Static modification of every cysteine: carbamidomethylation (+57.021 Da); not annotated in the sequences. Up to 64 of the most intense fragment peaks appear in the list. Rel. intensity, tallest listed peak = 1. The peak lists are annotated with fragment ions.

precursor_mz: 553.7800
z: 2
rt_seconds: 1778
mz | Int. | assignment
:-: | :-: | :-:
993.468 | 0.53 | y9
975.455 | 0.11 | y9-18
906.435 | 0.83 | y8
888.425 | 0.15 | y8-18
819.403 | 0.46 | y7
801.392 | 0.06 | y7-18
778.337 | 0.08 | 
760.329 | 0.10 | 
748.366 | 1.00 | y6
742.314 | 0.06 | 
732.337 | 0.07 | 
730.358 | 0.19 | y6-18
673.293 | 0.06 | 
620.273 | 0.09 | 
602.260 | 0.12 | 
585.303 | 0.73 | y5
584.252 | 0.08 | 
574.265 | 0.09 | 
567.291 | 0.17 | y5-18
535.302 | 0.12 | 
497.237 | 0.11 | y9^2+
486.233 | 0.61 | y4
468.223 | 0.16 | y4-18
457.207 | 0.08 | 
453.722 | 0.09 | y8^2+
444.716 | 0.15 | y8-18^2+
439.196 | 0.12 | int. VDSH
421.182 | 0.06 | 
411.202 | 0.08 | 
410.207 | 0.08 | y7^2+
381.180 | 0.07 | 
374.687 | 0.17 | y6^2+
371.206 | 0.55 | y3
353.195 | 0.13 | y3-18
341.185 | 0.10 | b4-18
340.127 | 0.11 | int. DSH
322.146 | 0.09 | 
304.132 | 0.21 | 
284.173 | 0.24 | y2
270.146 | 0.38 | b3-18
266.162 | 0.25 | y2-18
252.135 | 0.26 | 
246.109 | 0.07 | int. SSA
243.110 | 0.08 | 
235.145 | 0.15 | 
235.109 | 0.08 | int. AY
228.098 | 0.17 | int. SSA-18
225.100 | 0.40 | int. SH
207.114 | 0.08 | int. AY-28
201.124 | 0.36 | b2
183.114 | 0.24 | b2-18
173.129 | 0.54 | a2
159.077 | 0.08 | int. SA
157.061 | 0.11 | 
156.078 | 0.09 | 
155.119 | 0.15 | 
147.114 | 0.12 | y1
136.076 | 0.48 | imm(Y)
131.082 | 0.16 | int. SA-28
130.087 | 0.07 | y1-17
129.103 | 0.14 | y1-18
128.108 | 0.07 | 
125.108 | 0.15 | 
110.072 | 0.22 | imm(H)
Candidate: LSSAYVDSHK
Est. probability: 0.99
Close rivals: nothing close
Modifications: none
Monoisotopic mass: 1105.5404 Da
Precursor error: +4.6 ppm
Protein: Small ribosomal subunit protein mS27 (MRPS27, Q92552)
Precursor neutral mass: 1105.545 Da

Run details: Sample source (organism): Homo sapiens. Precursors were fragmented using HCD.